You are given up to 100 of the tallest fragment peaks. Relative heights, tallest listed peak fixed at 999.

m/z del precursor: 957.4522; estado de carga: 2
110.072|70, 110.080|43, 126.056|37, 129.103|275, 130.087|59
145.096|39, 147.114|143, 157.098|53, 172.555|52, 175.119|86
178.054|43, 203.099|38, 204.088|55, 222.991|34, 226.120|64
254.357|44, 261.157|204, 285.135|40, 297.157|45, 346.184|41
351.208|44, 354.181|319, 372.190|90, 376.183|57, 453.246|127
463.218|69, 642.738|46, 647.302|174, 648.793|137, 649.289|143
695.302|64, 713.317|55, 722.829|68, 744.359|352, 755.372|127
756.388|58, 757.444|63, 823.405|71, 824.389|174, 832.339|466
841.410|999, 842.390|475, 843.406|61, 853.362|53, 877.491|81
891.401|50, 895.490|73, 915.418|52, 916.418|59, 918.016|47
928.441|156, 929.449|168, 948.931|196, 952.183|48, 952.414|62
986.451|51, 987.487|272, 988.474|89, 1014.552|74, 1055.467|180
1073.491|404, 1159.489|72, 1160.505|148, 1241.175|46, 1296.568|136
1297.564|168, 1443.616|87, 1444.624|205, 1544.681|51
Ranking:
  GVNTVFHC[Carbamidomethyl]ASPPPSSN[Deamidated]NK (confidence 90%)
  GVNTVFHC[Carbamidomethyl]ASPPPSSNN[Deamidated]K (confidence 10%)
Positional isomers that this scan does not fully resolve.
Calculated monoisotopic mass: 1912.8738 Da; Mass error: +8.4 ppm; Cleavages seen: 12 of 17; Taxon: Homo sapiens; Order not fixed by the main ion series: G1-V2, N3-T4, V5-F6, H7-C8, P13-S14
Ions assigned, taking the likeliest candidate:
- 147.114: y1
- 261.157: y2
- 376.183: y3
- 463.218: y4
- 647.302: y6
- 744.359: y7
- 841.410: y8
- 928.441: y9
- 1296.568: y12
- 648.793: y12 2+
- 157.098: b2
- 372.190: b4
- 915.418: b8
- 986.451: b9
- 1073.491: b10
- 130.087: y1-NH3
- 823.405: y8-H2O
- 824.389: y8-NH3
- 713.317: y13-H2O 2+
- 354.181: b4-H2O
- 453.246: b5-H2O
- 1055.467: b10-H2O
- 129.103: a2
- 948.931: precursor-NH3 2+
- 285.135: int(FH)
- 110.072: immonium H
- 649.289: y12 2+ iso1
- 916.418: b8 iso1
- 929.449: y9 iso1
- 1297.564: y12 iso1

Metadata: The analysed material came from Homo sapiens. Protease used: trypsin. Fragmentation | HCD.